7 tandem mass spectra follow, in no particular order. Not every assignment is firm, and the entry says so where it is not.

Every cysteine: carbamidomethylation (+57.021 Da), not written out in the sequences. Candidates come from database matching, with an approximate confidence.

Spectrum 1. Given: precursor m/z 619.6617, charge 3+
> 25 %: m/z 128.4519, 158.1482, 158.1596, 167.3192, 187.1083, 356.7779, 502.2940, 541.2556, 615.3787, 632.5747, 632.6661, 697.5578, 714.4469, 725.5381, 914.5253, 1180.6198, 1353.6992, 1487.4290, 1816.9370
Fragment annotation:
- 502.2940: y4
- 615.3787: y5
- 714.4469: y6
- 914.5253: y8
- 187.1083: b2
Candidate: SVQNDSQAIAEVLNQLK (0.90)

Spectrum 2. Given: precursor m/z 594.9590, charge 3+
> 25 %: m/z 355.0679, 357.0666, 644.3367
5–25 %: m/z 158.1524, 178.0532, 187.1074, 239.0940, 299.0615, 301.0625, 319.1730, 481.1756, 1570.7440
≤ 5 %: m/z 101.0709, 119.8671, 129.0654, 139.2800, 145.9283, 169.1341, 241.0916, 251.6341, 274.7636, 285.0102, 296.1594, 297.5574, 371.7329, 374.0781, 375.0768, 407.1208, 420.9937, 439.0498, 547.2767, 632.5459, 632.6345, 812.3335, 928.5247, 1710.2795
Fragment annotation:
- 319.1730: y3
- 547.2767: y5
- 644.3367: y6
- 129.0654: b2
- 101.0709: a2
Candidate: GAEAANVTGPDGVPVEGSR (0.60); another sequence or form (0.40)

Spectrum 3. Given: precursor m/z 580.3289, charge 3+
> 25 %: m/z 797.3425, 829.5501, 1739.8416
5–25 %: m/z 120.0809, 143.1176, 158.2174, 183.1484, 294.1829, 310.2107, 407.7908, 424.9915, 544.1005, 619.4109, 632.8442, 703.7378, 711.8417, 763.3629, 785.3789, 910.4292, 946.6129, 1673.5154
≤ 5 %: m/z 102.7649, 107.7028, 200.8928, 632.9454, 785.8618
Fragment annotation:
- 294.1829: y2
- 619.4109: y5
- 310.2107: y5(2+)
- 829.5501: y7
- 797.3425: b7
- 910.4292: b8
- 120.0809: imm. F
Candidate: HNTLSEDIPIVIIFK (0.90)

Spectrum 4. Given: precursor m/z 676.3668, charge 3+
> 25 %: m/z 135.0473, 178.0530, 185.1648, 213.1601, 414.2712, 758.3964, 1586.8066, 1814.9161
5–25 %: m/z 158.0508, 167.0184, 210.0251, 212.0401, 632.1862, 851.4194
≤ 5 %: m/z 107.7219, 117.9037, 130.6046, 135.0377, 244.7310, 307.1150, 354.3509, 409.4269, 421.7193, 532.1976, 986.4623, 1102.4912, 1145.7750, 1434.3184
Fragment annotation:
- 414.2712: y4
- 758.3964: y15(2+)
- 1586.8066: y16
- 851.4194: y17(2+)
- 1814.9161: y18
- 213.1601: b2
- 185.1648: a2
Candidate: VLLDAPCSGTGVISKDPAVK (0.90)

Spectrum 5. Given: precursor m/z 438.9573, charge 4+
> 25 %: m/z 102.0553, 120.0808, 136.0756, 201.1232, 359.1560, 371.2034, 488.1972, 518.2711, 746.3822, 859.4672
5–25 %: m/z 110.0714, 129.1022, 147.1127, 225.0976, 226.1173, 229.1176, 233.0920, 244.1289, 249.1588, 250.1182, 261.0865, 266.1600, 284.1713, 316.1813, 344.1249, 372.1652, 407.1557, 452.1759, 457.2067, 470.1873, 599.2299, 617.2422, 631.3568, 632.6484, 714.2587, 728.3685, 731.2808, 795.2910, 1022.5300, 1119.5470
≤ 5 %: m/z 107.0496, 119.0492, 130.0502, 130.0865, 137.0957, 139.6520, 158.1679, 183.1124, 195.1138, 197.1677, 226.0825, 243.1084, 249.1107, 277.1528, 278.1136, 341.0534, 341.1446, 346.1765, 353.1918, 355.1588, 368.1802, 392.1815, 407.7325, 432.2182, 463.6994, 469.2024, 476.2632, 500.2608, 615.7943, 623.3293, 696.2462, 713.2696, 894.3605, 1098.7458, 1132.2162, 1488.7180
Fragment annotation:
- 147.1127: y1
- 284.1713: y2
- 371.2034: y3
- 518.2711: y4
- 631.3568: y5
- 316.1813: y5(2+)
- 746.3822: y6
- 859.4672: y7
- 1022.5300: y8
- 244.1289: b2
- 359.1560: b3
- 488.1972: b4
- 617.2422: b5
- 731.2808: b6
- 129.1022: y1-H2O
- 130.0865: y1-NH3
- 266.1600: y2-H2O
- 353.1918: y3-H2O
- 500.2608: y4-H2O
- 728.3685: y6-H2O
- 1119.5470: y9-NH3
- 226.1173: b2-H2O
- 341.1446: b3-H2O
- 470.1873: b4-H2O
- 599.2299: b5-H2O
- 713.2696: b6-H2O
- 714.2587: b6-NH3
- 201.1232: internal LD-CO
- 225.0976: internal SH
- 229.1176: internal LD
- 249.1588: internal YL-CO
- 250.1182: internal NY-CO
- 277.1528: internal YL
- 278.1136: internal NY
- 372.1652: internal FSH
- 392.1815: internal YLD
- 407.1557: internal ENY
- 102.0553: imm. E
- 110.0714: imm. H
- 120.0808: imm. F
- 136.0756: imm. Y
Candidate: KDDEENYLDLFSHK (0.99)

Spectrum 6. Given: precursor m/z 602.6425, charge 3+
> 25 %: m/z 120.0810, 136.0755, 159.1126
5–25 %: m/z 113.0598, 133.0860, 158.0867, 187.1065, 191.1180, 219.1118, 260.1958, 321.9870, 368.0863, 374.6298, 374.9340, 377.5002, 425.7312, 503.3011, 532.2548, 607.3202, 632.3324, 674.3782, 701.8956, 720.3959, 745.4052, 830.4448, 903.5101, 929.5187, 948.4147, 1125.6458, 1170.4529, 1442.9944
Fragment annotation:
- 260.1958: y2
- 674.3782: y6
- 745.4052: y7
- 929.5187: y9
- 1125.6458: y11
- 948.4147: b9
- 136.0755: imm. Y
Candidate: NGYSCVPVALAEGLDIK (0.90)

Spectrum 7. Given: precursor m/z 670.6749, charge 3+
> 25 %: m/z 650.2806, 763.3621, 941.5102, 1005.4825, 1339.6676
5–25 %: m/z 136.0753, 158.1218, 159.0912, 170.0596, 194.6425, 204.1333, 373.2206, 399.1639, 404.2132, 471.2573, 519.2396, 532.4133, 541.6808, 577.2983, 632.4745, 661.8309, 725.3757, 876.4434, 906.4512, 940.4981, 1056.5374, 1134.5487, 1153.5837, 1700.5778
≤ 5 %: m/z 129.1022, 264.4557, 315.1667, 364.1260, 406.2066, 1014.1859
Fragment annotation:
- 204.1333: y2
- 404.2132: y4
- 519.2396: y5
- 650.2806: y6
- 763.3621: y7
- 876.4434: y8
- 1005.4825: y9
- 906.4512: b8
- 1134.5487: b10
- 129.1022: y1-H2O
- 315.1667: y3-H2O
- 725.3757: b7-H2O
- 136.0753: imm. Y
Candidate: EKVGEVTYVELLMDAEGK (0.90)

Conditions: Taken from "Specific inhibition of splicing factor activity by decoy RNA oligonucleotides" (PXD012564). The sample derives from Homo sapiens. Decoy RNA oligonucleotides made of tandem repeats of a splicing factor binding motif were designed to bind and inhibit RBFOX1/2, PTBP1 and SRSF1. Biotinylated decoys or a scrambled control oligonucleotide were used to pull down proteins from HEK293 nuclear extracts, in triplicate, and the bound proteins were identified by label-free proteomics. Proteolytic enzyme: trypsin. The instrument was Q Exactive. Where isotope peaks gave a fragment's charge, it was converted to its singly charged m/z.